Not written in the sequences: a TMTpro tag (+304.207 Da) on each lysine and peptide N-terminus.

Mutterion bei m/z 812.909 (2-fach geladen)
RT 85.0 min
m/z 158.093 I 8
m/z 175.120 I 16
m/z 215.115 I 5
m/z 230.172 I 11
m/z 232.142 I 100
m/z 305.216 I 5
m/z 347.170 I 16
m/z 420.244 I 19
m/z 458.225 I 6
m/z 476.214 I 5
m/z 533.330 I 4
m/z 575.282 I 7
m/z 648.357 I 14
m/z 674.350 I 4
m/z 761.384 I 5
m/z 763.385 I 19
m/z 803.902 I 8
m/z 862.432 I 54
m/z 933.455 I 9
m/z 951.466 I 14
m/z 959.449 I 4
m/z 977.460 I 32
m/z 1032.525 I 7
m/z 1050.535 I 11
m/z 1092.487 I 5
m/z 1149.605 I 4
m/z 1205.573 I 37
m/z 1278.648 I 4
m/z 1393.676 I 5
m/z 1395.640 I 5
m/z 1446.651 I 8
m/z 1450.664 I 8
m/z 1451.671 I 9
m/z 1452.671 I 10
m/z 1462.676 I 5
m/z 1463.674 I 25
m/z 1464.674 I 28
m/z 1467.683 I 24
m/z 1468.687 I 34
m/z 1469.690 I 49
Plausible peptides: {"DLDDTSVVEDGR": 0.99}
Calculated monoisotopic mass: 1623.7912 Da
Intensity explained: 66%
Backbone bonds with an ion: 11 of 11
Protein match: Plexin-D1 (Plxnd1, Q3UH93)
Position in protein: 1622-1633
Peaks accounted for: 175.120 = y1, 232.142 = y2, 347.170 = y3, 476.214 = y4, 575.282 = y5, 674.350 = y6, 761.384 = y7, 862.432 = y8, 977.460 = y9, 1092.487 = y10, 1205.573 = y11, 420.244 = b1, 533.330 = b2, 648.357 = b3, 763.385 = b4, 951.466 = b6, 1050.535 = b7, 1149.605 = b8, 1278.648 = b9, 1393.676 = b10, 158.093 = y1-NH3, 215.115 = y2-NH3, 959.449 = y9-H2O, 933.455 = b6-H2O, 1032.525 = b7-H2O, 803.902 = parent-H2O^2+, 305.216 = intact tag

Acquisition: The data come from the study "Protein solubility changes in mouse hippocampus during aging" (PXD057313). Taxon: Mus musculus. Hippocampal tissue fractions run on short gels, in-gel trypsin digestion, TMT18-plex labelling, pooled, basic pH RP fractionation, nano C18 90 min gradient LC-MS/MS on Orbitrap Exploris 480, data-dependent HCD. Conditions of this sample: run type: fraction series; material: hippocampus; fraction: 8. Proteolytic enzyme: trypsin. Fragmentation was carried out by HCD, with Orbitrap Exploris 480 as the instrument.